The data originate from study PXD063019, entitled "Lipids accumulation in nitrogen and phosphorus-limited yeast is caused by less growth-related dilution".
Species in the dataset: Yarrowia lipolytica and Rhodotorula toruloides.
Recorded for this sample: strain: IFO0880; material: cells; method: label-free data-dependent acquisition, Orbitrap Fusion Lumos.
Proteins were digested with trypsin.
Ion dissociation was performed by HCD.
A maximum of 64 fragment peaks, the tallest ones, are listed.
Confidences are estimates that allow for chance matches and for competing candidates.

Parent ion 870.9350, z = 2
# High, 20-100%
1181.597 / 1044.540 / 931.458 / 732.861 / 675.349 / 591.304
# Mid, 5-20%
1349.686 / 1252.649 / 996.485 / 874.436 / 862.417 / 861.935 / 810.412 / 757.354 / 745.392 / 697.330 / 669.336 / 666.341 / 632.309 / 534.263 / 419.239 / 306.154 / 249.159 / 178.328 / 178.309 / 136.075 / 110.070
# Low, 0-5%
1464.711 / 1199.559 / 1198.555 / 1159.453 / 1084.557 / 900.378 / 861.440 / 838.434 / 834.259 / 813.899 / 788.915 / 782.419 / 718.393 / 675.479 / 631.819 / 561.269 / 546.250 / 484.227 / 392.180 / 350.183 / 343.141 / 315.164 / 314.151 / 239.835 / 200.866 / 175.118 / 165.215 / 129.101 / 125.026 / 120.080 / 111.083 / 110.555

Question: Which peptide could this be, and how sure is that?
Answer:
  YLDPAHLGEIANANSR - 99%

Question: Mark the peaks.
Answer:
imm H: 110.070
imm Y: 136.075
y1: 175.118
a2: 249.159
int(PAH): 306.154
b3: 392.180
int(PAHL): 419.239
y5: 561.269
y11++: 591.304
y6: 632.309
y13-H2O++: 666.341
a6: 669.336
y13++: 675.349
b6: 697.330
y14++: 732.861
y7: 745.392
a7: 782.419
b7: 810.412
prec-H2O++: 861.935
prec-NH3++: 862.417
y8: 874.436
y9: 931.458
b9: 996.485
y10: 1044.540
y11: 1181.597
y12: 1252.649
y13: 1349.686
y14: 1464.711

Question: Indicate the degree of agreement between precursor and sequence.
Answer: theoretical_mz=870.9368; error=-2.1 ppm.

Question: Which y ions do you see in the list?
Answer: y1, y5, y6, y7, y8, y9, y10, y11, y12, y13 and y14.